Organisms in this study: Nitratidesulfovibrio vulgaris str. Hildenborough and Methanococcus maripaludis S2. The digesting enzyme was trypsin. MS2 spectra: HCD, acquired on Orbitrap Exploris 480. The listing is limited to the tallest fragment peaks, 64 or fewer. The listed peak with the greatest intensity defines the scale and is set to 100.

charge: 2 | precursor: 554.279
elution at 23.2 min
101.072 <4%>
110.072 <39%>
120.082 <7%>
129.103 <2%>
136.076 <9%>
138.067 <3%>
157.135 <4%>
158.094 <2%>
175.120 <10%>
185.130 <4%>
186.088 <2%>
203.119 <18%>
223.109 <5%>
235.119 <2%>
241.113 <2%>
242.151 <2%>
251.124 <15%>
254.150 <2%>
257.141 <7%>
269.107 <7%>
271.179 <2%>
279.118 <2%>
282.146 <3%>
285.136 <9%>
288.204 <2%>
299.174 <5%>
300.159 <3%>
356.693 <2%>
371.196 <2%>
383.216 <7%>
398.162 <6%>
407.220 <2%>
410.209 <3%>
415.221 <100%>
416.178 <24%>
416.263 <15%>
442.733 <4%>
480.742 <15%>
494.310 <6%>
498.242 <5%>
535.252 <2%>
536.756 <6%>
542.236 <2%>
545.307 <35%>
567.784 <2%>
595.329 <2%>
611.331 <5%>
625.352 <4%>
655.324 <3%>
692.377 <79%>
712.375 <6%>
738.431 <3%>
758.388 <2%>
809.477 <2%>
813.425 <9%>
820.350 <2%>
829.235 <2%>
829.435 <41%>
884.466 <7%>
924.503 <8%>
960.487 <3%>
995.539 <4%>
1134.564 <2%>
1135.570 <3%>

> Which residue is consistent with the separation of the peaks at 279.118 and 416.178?
The residue matching the gap of 137.060 is histidine (H), residue mass 137.059.

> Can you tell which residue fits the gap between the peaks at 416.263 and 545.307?
The interval measures 129.044 and matches glutamate (E), residue mass 129.043.

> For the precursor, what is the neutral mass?
M = (m/z − 1.00728) × 2 = 1106.543 Da.

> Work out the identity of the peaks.
175.120 y1+ +R, 288.204 y2+ +I, 416.263 y4+ +GA, 545.307 y5+ +E, 692.377 y6+ +F, 829.435 y7+ +H, 415.221 y7++, 480.742 y8++ +M, 279.118 b2+ +FM, 416.178 b3+ +H, 820.350 b7+, 158.094 y1-NH3+, 271.179 y2-NH3+, 398.162 b3-H2O+, 251.124 a2+, 157.135 int AI-CO, 185.130 int AI, 241.113 int MH-CO, 242.151 int GAI, 257.141 int HF-CO, 269.107 int MH, 285.136 int HF, 371.196 int EGAI, 110.072 Imm-H, 120.082 Imm-F

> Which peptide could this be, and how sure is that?
FMHFEGAIR
Assignment confidence: confident, 99%
Also possible: none close
Another precursor seems to contribute: QGLQVSYATTLDHAR (3+), giving 186.088 b2+, 299.174 b3+, 383.216 y3+, 498.242 y4+, 611.331 y5+, 712.375 y6+, 813.425 y7+, 884.466 y8+, 1134.564 y10+